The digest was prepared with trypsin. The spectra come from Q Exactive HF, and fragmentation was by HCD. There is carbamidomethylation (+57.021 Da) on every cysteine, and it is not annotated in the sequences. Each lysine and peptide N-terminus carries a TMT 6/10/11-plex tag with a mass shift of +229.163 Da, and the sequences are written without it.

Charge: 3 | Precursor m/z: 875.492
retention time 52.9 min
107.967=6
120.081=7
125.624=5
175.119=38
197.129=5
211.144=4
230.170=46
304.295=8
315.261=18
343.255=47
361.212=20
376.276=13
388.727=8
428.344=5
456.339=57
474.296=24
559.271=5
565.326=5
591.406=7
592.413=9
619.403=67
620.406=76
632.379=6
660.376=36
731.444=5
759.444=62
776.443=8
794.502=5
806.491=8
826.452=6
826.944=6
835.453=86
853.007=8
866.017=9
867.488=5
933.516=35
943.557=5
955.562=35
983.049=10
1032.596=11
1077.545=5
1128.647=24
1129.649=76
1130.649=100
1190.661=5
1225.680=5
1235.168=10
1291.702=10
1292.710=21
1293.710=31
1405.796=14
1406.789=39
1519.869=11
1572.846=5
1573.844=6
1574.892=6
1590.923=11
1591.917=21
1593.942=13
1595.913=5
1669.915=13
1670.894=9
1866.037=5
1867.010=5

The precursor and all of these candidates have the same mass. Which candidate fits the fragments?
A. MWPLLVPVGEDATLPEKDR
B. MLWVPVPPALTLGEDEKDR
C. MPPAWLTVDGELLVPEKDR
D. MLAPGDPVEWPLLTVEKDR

MLWVPVPPALTLGEDEKDR, listed as B. b and y ions that find a matching peak: 5 for A, 16 for B, 5 for C and 6 for D.

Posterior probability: 0.99
Assigned peaks:
y1 +R	175.119
y4 +EKD	776.443
y4^2	388.727
y7 +GED	1077.545
y12	1572.846
y13 +P	1669.915
y13^2	835.453
y15 +PV	1866.037
y15^2	933.516
y16^2 +V	983.049
b1 +M	361.212
b2 +L	474.296
b3 +W	660.376
b4 +V	759.444
b6 +PV	955.562
b18^2	1225.680
y13-H2O^2	826.452
y13-NH3^2	826.944
a3	632.379
a4	731.444
intact tag	230.170
y12 isotope	1573.844